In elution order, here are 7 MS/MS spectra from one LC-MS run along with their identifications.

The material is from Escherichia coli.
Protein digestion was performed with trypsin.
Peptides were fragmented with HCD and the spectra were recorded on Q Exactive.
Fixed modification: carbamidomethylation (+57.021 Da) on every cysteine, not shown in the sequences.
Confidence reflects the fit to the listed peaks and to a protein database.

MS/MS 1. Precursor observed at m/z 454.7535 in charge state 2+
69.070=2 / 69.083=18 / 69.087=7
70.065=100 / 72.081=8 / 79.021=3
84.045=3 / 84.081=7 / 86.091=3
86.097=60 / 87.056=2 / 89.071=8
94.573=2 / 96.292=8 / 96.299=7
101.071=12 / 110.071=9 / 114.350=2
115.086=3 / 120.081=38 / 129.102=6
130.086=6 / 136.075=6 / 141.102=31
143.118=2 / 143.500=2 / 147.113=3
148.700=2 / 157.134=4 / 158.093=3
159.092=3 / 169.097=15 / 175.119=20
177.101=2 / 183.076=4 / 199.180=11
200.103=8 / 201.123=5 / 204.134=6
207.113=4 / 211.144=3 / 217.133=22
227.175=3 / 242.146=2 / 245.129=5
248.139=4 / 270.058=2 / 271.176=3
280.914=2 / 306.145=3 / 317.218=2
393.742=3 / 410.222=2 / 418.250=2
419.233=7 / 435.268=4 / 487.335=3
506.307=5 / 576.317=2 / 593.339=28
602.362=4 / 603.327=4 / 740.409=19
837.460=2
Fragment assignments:
  175.119 y1 +R
  435.268 y3 +FL
  506.307 y4 +A
  593.339 y5 +S
  740.409 y6 +F
  837.460 y7 +P
  419.233 y7^2
  169.097 b2 +AP
  158.093 y1-NH3
  271.176 y2-NH3
  576.317 y5-NH3
  141.102 a2
  217.133 internal PF-CO
  245.129 internal PF
  306.145 internal FSA
  70.065 immonium P
  86.097 immonium L/I
  120.081 immonium F
Call: APFSAFLR
Posterior probability: 0.99

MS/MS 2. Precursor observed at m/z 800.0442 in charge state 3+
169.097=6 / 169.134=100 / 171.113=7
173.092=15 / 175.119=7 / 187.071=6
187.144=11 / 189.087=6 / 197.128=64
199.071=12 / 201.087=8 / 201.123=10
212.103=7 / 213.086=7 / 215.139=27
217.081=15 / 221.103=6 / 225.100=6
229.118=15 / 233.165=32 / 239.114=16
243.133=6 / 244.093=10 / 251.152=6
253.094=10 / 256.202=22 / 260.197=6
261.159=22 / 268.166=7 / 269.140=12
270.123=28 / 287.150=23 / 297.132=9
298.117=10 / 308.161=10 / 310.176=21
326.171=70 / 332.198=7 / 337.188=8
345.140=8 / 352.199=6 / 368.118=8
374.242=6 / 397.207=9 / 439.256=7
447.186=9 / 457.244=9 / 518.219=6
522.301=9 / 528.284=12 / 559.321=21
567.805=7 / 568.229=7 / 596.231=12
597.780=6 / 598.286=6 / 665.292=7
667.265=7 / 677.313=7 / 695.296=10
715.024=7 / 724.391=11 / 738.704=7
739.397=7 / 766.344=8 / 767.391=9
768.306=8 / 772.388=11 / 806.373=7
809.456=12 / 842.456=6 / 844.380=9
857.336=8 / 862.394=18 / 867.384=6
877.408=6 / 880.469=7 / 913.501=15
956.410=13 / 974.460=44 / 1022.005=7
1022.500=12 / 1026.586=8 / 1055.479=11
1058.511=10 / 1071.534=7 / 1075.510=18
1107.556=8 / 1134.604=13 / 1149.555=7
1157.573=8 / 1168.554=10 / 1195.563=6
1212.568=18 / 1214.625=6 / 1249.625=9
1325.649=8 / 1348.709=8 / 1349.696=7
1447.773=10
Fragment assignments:
  310.176 y2 +YK
  457.244 y3 +F
  528.284 y4 +A
  806.373 y6 +YD
  877.408 y7 +A
  974.460 y8 +P
  1075.510 y9 +T
  1212.568 y10 +H
  1325.649 y11 +I
  597.780 y10-H2O^2
  297.132 b2-H2O
  298.117 b2-NH3
  857.336 b8-H2O
  956.410 b9-H2O
  1055.479 b10-H2O
  1168.554 b11-H2O
  287.150 a2
  598.286 y10-H2O^2 M+1
Call: QWSETGEGVVIHTPAYDAFYK
Posterior probability: 0.90

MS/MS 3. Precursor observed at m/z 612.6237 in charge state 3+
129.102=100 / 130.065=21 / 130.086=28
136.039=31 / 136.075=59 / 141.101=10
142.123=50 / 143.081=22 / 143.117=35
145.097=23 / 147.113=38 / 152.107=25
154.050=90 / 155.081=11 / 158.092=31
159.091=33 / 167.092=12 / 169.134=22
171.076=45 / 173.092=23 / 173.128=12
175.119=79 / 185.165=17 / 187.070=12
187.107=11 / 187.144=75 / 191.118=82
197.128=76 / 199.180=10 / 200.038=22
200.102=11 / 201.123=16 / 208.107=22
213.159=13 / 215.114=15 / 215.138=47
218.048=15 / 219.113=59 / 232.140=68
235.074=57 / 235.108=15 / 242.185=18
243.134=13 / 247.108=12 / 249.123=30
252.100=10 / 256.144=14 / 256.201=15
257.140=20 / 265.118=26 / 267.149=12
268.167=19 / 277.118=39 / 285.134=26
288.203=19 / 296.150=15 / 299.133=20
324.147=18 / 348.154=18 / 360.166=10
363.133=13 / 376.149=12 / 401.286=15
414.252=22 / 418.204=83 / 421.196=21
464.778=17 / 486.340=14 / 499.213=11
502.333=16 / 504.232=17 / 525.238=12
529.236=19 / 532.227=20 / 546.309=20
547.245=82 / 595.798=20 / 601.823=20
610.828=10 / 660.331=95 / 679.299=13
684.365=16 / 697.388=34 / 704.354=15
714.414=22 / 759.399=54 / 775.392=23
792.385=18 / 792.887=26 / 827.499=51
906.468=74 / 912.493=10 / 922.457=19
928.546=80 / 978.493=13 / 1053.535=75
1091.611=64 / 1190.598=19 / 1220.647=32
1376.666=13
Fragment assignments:
  175.119 y1 +R
  232.140 y2 +G
  418.204 y4 +GE
  547.245 y5 +E
  660.331 y6 +I
  759.399 y7 +V
  906.468 y8 +F
  1053.535 y9 +F
  1190.598 y10 +H
  595.798 y10^2
  1376.666 y11 +W
  235.074 b2 +SM[+15.9949]
  363.133 b3 +Q
  158.092 y1-NH3
  215.114 y2-NH3
  529.236 y5-H2O
  265.118 y5-H2O^2
  792.385 y13-H2O^2
  792.887 y13-NH3^2
  171.076 b2-CH4SO
  299.133 b3-CH4SO
  421.196 internal PWH
  159.091 immonium W
Call: SM[+15.9949]QPWHFFVIEGEGR
Posterior probability: 0.99

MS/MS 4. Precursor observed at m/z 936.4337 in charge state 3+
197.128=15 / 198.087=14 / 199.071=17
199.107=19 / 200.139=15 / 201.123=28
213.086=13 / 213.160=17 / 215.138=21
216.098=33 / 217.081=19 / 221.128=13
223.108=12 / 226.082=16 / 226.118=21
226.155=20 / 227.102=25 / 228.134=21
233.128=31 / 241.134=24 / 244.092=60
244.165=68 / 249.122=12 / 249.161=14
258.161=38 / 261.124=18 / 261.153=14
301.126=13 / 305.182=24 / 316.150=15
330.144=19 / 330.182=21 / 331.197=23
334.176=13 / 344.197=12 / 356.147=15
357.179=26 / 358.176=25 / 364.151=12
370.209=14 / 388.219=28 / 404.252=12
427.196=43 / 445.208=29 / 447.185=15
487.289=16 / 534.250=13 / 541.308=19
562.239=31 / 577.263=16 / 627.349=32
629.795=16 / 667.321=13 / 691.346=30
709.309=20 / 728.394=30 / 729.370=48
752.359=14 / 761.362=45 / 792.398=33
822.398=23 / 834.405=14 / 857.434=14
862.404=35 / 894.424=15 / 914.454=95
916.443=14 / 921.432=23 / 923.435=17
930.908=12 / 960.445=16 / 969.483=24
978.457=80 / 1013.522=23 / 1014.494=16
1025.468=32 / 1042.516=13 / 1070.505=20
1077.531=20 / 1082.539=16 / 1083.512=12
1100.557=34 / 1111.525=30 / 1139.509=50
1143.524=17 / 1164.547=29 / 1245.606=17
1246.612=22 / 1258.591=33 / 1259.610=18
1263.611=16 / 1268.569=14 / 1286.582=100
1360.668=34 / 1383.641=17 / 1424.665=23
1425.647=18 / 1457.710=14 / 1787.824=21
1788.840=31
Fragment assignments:
  244.165 y2 +PK
  331.197 y3 +S
  388.219 y4 +G
  487.289 y5 +V
  691.346 y7 +GM[+15.9949]
  792.398 y8 +T
  921.432 y9 +E
  978.457 y10 +G
  1077.531 y11 +V
  1164.547 y12 +S
  1424.665 y14 +PY
  761.362 y15^2 +P
  1245.606 y22^2
  217.081 b2 +TD
  862.404 b7
  1025.468 b8 +Y
  1139.509 b9 +N
  1286.582 b10 +F
  1383.641 b11 +P
  226.155 y2-H2O
  370.209 y4-H2O
  627.349 y7-CH4SO
  728.394 y8-CH4SO
  857.434 y9-CH4SO
  914.454 y10-CH4SO
  960.445 y10-H2O
  1013.522 y11-CH4SO
  1100.557 y12-CH4SO
  1263.611 y13-CH4SO
  1360.668 y14-CH4SO
  729.370 y15-CH4SO^2
  752.359 y15-H2O^2
  199.071 b2-H2O
  447.185 b4-H2O
  1268.569 b10-H2O
  1111.525 a9
  1258.591 a10
  358.176 internal PPY
  364.151 internal DTF
  445.208 internal PPYS
  562.239 internal FHYN
Call: TDTFLFHYNFPPYSVGETGM[+15.9949]VGSPK
Posterior probability: 0.90

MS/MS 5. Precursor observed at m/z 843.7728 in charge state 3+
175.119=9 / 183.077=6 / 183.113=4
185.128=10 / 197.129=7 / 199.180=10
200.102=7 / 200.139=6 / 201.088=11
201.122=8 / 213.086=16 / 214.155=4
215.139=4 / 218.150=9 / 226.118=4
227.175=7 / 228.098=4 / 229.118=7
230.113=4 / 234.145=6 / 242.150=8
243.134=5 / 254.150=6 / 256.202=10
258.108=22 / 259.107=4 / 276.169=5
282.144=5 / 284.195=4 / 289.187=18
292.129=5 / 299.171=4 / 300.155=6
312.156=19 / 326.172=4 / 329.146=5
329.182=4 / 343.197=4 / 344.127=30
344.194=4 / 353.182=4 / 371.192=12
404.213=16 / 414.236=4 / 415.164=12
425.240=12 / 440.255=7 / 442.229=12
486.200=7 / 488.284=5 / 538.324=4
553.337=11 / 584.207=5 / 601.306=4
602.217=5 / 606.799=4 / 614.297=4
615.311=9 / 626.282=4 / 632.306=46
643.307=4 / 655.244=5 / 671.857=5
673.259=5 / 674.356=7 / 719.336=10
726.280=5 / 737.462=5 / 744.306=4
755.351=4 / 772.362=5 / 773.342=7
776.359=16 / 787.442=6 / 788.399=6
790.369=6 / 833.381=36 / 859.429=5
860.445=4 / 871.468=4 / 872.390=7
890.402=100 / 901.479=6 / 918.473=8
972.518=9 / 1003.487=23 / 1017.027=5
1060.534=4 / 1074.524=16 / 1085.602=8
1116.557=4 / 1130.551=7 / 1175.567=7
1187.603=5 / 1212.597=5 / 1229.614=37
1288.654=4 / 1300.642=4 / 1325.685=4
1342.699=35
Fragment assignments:
  218.150 y2 +AK
  289.187 y3 +A
  404.213 y4 +D
  632.306 y6 +PM
  719.336 y7 +S
  776.359 y8 +G
  833.381 y9 +G
  890.402 y10 +G
  1003.487 y11 +L
  1074.524 y12 +A
  1187.603 y13 +I
  258.108 b3 +GAE
  371.192 b4 +L
  442.229 b5 +A
  643.307 b7 +NS
  790.369 b8 +F
  918.473 b9 +K
  1130.551 b11 +PD
  1229.614 b12 +V
  615.311 b12^2
  1342.699 b13 +I
  671.857 b13^2
  200.139 y2-H2O
  201.122 y2-NH3
  614.297 y6-H2O
  872.390 y10-H2O
  353.182 b4-H2O
  626.282 b7-NH3
  772.362 b8-H2O
  773.342 b8-NH3
  1212.597 b12-NH3
  606.799 b12-NH3^2
  230.113 a3
  343.197 a4
  414.236 a5
  183.077 internal AE-H2O
  185.128 internal LA
  199.180 internal II-CO
  201.088 internal AE
  213.086 internal PD
  215.139 internal EL-CO
  227.175 internal II
  242.150 internal ALG
  243.134 internal EL
  276.169 internal FK
  299.171 internal LAN
  312.156 internal PDV
  344.127 internal PMD
  415.164 internal PMDA
  425.240 internal PDVI
  486.200 internal PMDAA
  538.324 internal PDVII
Call: GAELANSFKPDVIIALGGGSPMDAAK
Posterior probability: 0.99

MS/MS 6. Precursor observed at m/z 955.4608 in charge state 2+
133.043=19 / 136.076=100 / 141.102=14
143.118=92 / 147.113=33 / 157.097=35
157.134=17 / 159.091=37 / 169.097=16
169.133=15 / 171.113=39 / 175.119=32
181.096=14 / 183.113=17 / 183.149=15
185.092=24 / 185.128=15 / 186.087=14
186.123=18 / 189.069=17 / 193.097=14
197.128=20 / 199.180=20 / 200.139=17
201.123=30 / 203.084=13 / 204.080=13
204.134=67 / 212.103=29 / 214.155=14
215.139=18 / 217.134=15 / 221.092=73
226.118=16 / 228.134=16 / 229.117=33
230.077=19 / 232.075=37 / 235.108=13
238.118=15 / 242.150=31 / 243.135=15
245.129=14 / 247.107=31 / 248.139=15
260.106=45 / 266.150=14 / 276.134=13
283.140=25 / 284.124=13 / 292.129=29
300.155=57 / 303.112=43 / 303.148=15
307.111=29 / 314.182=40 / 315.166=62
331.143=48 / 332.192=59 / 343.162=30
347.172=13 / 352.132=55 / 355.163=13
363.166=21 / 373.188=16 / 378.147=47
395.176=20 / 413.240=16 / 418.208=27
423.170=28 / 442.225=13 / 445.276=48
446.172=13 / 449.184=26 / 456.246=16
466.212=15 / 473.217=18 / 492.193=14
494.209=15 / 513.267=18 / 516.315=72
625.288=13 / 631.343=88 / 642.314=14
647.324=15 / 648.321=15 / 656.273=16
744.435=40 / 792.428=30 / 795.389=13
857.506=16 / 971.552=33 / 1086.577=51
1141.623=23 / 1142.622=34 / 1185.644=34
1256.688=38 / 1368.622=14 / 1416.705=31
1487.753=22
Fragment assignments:
  147.113 y1 +K
  204.134 y2 +G
  332.192 y3 +Q
  445.276 y4 +L
  516.315 y5 +A
  631.343 y6 +D
  857.506 y8 +LI
  971.552 y9 +N
  1086.577 y10 +D
  1185.644 y11 +V
  1256.688 y12 +A
  1416.705 y13 +C
  1487.753 y14 +A
  221.092 b2 +YG
  352.132 b3 +M
  423.170 b4 +A
  494.209 b5 +A
  186.123 y2-H2O
  314.182 y3-H2O
  315.166 y3-NH3
  203.084 b2-H2O
  193.097 a2
  395.176 a4
  466.212 a5
  260.106 internal GMA
  300.155 internal IDA
  303.112 internal AAC
  331.143 internal CAV
  343.162 internal DNL
  413.240 internal LIDA
  446.172 internal CAVD
  456.246 internal DNLI
  133.043 immonium C(cam)
  136.076 immonium Y
Call: YGMAACAVDNLIDALQGK
Posterior probability: 0.99

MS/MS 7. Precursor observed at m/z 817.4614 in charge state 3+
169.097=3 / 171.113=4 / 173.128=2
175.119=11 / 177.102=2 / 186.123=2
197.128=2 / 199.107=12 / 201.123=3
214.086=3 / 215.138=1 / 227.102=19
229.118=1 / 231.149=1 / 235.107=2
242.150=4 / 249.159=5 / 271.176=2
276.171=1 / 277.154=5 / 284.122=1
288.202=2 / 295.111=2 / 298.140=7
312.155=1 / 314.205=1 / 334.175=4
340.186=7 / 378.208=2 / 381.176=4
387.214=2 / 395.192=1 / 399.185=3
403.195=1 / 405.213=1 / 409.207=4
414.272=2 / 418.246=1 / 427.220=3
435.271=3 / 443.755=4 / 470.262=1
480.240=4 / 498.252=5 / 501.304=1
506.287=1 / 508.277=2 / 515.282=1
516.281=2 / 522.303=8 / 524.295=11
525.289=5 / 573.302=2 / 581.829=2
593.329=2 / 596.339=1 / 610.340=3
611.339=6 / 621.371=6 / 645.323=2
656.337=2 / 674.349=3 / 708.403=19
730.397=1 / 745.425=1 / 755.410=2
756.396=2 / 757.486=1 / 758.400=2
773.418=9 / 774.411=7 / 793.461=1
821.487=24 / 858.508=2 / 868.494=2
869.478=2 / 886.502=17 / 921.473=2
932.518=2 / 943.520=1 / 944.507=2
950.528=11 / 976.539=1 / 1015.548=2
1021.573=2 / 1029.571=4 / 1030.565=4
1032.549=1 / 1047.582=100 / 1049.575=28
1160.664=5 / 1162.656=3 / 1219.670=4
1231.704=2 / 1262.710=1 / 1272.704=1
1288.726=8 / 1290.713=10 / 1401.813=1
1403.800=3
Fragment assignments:
  175.119 y1 +R
  288.202 y2 +L
  435.271 y3 +F
  522.303 y4 +S
  621.371 y5 +V
  708.403 y6 +S
  821.487 y7 +L
  950.528 y8 +E
  1047.582 y9 +P
  524.295 y9^2
  1160.664 y10 +L
  1231.704 y11 +A
  1288.726 y12 +G
  1401.813 y13 +L
  276.171 b2 +KF
  573.302 b5 +PAE
  674.349 b6 +T
  773.418 b7 +V
  387.214 b7^2
  886.502 b8 +L
  443.755 b8^2
  1049.575 b9 +Y
  525.289 b9^2
  1162.656 b10 +L
  581.829 b10^2
  1219.670 b11 +G
  610.340 b11^2
  1290.713 b12 +A
  1403.800 b13 +L
  271.176 y2-NH3
  418.246 y3-NH3
  932.518 y8-H2O
  1029.571 y9-H2O
  1030.565 y9-NH3
  656.337 b6-H2O
  755.410 b7-H2O
  756.396 b7-NH3
  378.208 b7-H2O^2
  868.494 b8-H2O
  869.478 b8-NH3
  1032.549 b9-NH3
  516.281 b9-H2O^2
  1272.704 b12-H2O
  745.425 a7
  858.508 a8
  1021.573 a9
  1262.710 a12
  169.097 internal PA
  171.113 internal LG
  173.128 internal TV-CO
  199.107 internal PE-CO
  201.123 internal TV
  227.102 internal PE
  235.107 internal SF
  242.150 internal LGA
  249.159 internal LY-CO
  277.154 internal LY
  298.140 internal PAE
  314.205 internal TVL
  334.175 internal YLG
  340.186 internal LPE
  399.185 internal PAET
  405.213 internal YLGA
  427.220 internal PELS
  498.252 internal PAETV
  611.339 internal PAETVL
Call: KFPAETVLYLGALPELSVSFLR
Posterior probability: 0.99